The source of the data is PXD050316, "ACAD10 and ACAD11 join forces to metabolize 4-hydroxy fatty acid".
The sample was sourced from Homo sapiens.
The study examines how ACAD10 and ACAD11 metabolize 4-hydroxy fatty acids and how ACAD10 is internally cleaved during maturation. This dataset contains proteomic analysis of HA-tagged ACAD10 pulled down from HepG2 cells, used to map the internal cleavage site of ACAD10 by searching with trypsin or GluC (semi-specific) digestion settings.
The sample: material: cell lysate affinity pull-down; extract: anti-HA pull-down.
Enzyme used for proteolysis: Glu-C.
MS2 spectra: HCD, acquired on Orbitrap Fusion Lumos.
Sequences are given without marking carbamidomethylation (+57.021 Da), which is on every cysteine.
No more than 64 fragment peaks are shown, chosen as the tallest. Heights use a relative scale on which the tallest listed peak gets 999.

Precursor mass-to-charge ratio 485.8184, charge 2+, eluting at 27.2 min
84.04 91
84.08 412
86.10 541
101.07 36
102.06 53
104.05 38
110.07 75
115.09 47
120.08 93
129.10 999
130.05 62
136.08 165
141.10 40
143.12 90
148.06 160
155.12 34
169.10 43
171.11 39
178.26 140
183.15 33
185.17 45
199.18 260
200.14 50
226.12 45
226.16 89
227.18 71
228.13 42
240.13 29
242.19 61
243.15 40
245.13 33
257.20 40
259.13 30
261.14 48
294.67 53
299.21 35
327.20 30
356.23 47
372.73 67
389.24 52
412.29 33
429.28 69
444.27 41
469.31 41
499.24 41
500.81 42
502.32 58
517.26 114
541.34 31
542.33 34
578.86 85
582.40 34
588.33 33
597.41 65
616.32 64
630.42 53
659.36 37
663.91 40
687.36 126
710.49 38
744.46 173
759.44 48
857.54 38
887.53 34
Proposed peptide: LLNKLKLE
Match probability: 99%
Other candidates: none
Monoisotopic mass: 969.6223 Da; Matched intensity: 43%; Taxon: Homo sapiens; Observed mass: 969.622 Da; Stretches of unproven order: none
Assigned peaks: 148.06: y(1), 261.14: y(2), 389.24: y(3), 502.32: y(4), 630.42: y(5), 744.46: y(6), 372.73: y(6)++, 857.54: y(7), 429.28: y(7)++, 227.18: b(2), 469.31: b(4), 582.40: b(5), 710.49: b(6), 412.29: b(7)++, 130.05: y(1)-H2O, 226.16: b(4)-H2O++, 199.18: a(2), 356.23: internal LNK, 84.04: Imm-E-H2O, 84.08: Imm-K-NH3, 86.10: Imm-L/I, 102.06: Imm-E